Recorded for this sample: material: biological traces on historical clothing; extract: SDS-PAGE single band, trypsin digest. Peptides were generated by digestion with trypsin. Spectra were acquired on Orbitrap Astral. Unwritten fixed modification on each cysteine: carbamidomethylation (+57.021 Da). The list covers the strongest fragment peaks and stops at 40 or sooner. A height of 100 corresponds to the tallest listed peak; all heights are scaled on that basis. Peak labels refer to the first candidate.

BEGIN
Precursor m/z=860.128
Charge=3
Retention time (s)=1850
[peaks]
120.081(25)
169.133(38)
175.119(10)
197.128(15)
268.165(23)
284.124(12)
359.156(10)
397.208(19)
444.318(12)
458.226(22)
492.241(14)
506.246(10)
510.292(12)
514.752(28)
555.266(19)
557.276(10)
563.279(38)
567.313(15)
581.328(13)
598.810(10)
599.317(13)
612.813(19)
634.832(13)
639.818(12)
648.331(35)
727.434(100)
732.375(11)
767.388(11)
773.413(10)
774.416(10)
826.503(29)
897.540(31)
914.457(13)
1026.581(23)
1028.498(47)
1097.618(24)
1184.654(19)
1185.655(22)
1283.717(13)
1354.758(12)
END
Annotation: no assignments
Possible identities: no peptide assigned
Measured neutral mass: 2577.362 Da